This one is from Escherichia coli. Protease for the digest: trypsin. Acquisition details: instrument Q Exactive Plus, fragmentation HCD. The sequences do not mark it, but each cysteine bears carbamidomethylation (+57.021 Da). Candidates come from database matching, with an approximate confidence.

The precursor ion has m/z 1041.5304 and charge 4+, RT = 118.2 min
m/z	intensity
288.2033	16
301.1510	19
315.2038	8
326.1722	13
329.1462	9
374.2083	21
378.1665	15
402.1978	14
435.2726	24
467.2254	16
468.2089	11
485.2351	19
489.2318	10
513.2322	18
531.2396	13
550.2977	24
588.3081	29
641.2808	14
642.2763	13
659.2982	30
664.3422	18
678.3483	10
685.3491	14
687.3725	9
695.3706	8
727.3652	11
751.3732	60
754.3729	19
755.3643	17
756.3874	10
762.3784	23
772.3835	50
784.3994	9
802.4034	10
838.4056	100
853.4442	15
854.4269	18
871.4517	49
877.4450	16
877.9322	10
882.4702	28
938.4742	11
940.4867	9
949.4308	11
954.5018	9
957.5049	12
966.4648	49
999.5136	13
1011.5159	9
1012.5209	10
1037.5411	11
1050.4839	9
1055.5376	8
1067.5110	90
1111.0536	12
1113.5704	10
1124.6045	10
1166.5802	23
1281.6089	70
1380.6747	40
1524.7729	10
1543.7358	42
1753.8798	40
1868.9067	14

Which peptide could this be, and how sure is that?
SNVTEGALVQNGQATALATVQQLDPIYVDVTQSSNDFLR
Certainty: 0.99

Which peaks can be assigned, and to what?
288.2033 y2; 301.1510 b3; 326.1722 internal-LDP; 374.2083 internal-PIY; 378.1665 internal-YVD; 402.1978 b4; 435.2726 y3; 485.2351 internal-QQLD; 489.2318 internal-DPIY; 513.2322 b5-H2O; 531.2396 b5; 550.2977 y4; 642.2763 b7-NH3; 659.2982 b7; 664.3422 y5; 687.3725 internal-PIYVDV; 751.3732 y6; 754.3729 b8-H2O; 755.3643 b8-NH3; 772.3835 b8; 838.4056 y7; 853.4442 b9-H2O; 854.4269 b9-NH3; 871.4517 b9; 877.4450 y15++; 949.4308 y8-NH3; 966.4648 y8; 999.5136 b10; 1050.4839 y9-NH3; 1067.5110 y9; 1111.0536 y19-NH3++; 1166.5802 y10; 1281.6089 y11; 1380.6747 y12; 1543.7358 y13; 1753.8798 y15; 1868.9067 y16

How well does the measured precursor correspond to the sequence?
Theory gives m/z 1041.5277; the error is then +2.6 ppm.